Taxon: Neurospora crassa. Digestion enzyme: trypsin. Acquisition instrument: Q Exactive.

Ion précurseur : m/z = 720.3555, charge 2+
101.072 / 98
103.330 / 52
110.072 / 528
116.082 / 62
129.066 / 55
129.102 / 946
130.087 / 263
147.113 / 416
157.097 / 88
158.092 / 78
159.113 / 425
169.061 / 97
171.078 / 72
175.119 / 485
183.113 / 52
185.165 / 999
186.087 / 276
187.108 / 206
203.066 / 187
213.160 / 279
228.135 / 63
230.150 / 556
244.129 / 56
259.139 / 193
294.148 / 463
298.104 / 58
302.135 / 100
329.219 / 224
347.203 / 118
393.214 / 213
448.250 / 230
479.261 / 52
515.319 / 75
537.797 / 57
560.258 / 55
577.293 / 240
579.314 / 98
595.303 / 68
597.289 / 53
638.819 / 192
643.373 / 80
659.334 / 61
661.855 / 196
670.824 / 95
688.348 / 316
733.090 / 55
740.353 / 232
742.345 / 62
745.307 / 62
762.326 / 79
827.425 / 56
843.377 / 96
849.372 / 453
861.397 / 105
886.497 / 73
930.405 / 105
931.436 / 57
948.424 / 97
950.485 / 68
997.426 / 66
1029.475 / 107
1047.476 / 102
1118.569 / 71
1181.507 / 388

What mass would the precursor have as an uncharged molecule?
1438.696 Da; that is (m/z − 1.00728) times 2.

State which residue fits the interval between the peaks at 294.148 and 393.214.
The two peaks differ by 99.066; this matches valine (V), residue mass 99.068.

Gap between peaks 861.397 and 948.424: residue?
The match is serine (S): gap 87.027, residue mass 87.032.

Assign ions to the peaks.
147.113 = y1 | 294.148 = y2 | 393.214 = y3 | 579.314 = y5 | 950.485 = y8 | 670.824 = y12^2 | 187.108 = b2 | 302.135 = b3 | 861.397 = b8 | 948.424 = b9 | 1047.476 = b10 | 129.102 = y1-H2O | 130.087 = y1-NH3 | 230.150 = y2-CH4SO | 329.219 = y3-CH4SO | 515.319 = y5-CH4SO | 643.373 = y6-CH4SO | 886.497 = y8-CH4SO | 638.819 = y12-CH4SO^2 | 843.377 = b8-H2O | 930.405 = b9-H2O | 1029.475 = b10-H2O | 159.113 = a2 | 101.072 = imm. Q

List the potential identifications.
  VSDSTDKQSVVM[Oxidation]K [very strong]

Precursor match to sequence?
By calculation the m/z is 720.3560, which means an error of -0.6 ppm.

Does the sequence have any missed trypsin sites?
1; cleavage was missed after K7.

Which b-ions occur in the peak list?
b2, b3, b8, b9 and b10.

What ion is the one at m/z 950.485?
m/z 950.485 is y8: the last 8 residues (DKQSVVMK), charge 1+.